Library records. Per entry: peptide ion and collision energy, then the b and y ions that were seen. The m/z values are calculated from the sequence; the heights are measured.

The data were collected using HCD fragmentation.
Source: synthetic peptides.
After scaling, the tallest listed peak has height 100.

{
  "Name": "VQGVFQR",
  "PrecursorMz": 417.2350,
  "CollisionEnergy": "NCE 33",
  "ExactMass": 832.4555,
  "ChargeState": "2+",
  "peak_list": {"175.1190": [41, "y1"],"228.1343": [11, "b2"],"285.1557": [7, "b3"],"303.1775": [10, "y2"],"450.2459": [24, "y3"],"549.3143": [8, "y4"],"606.3358": [100, "y5"],"734.3944": [19, "y6"]}
}

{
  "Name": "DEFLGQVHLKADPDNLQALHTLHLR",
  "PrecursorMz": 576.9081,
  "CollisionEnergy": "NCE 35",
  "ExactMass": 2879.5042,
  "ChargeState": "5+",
  "peak_list": {"175.1190": [18, "y1"],"213.1346": [1, "y3(2+)"],"245.0768": [100, "b2"],"288.2030": [8, "y2"],"320.2005": [2, "y5(2+)"],"388.7299": [23, "y6(2+)"],"392.1452": [13, "b3"],"401.2437": [1, "y10(3+)"],"445.2720": [5, "y7(2+)"],"480.7905": [11, "y8(2+)"],"509.9512": [16, "y13(3+)"],"538.3460": [9, "y4"],"544.8198": [9, "y9(2+)"],"601.3618": [6, "y10(2+)"],"639.3937": [15, "y5"],"652.3655": [2, "y17(3+)"],"658.3833": [8, "y11(2+)"],"698.0519": [7, "y18(3+)"],"715.8968": [4, "y12(2+)"],"731.0746": [4, "y19(3+)"],"764.4232": [20, "y13(2+)"],"773.7609": [1, "y20(3+)"],"776.4526": [13, "y6"],"792.7680": [24, "y21(3+)"],"821.9366": [2, "y14(2+)"],"830.4627": [6, "y22(3+)"],"857.4552": [4, "y15(2+)"],"889.5366": [4, "y7"],"921.5027": [6, "y16(2+)"],"922.4997": [3, "y24(3+)"],"960.5737": [5, "y8"],"978.0447": [3, "y17(2+)"],"1046.5741": [1, "y18(2+)"]}
}

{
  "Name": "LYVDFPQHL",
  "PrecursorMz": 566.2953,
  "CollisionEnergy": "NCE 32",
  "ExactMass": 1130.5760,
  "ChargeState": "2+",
  "peak_list": {"132.1019": [7, "y1"],"269.1608": [89, "y2"],"277.1547": [81, "b2"],"321.1739": [4, "y5(2+)"],"397.2194": [7, "y3"],"491.2500": [3, "b4"],"494.2722": [100, "y4"],"641.3406": [71, "y5"],"756.3675": [60, "y6"],"855.4359": [87, "y7"],"1018.4993": [21, "y8"]}
}